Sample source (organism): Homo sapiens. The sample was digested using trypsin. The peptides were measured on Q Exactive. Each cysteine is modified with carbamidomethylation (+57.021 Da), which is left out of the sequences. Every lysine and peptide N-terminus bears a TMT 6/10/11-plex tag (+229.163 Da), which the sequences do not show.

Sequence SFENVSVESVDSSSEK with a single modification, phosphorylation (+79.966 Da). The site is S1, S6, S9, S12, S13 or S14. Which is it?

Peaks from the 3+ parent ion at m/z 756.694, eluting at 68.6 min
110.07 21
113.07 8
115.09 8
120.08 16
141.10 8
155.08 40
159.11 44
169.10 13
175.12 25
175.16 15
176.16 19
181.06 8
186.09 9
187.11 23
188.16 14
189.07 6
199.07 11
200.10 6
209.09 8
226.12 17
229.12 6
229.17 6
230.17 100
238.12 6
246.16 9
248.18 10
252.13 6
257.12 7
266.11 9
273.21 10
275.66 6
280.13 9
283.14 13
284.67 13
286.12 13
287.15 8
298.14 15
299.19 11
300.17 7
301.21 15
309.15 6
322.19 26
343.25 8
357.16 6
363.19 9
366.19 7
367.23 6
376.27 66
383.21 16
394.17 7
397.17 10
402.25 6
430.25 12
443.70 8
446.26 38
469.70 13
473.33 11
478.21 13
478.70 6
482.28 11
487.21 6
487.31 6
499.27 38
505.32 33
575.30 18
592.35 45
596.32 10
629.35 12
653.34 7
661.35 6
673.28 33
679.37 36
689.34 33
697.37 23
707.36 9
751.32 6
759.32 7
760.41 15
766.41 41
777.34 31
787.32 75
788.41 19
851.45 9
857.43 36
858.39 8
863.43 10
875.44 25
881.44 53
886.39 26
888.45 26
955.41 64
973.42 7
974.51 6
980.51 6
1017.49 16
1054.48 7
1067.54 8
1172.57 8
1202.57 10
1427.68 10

Supporting ion data: b3+ at 673.28, b4+ at 787.32 and b5+ at 886.39. Fit: S1, not S6. There is a fit between b3+ at 673.28, b4+ at 787.32 and b5+ at 886.39 and S1, and none between b3+ at 673.28, b4+ at 787.32 and b5+ at 886.39 and S9. It is S1, and not S12, that fits y5+ at 766.41, b4+ at 787.32 and y6+ at 881.44. Modification site S1, peptide S[Phospho]FENVSVESVDSSSEK.

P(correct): 99%
Marked peaks:
376.27  y1+
505.32  y2+
592.35  y3+
679.37  y4+
766.41  y5+
881.44  y6+
980.51  y7+
1067.54  y8+
397.17  b1+
673.28  b3+
787.32  b4+
886.39  b5+
973.42  b6+
487.31  y2-H2O+
863.43  y6-H2O+
446.26  b2-H3PO4+
575.30  b3-H3PO4+
689.34  b4-H3PO4+
788.41  b5-H3PO4+
875.44  b6-H3PO4+
955.41  b6-H2O+
974.51  b7-H3PO4+
1054.48  b7-H2O+
759.32  a4+
858.39  a5+
120.08  immonium F
230.17  tag ion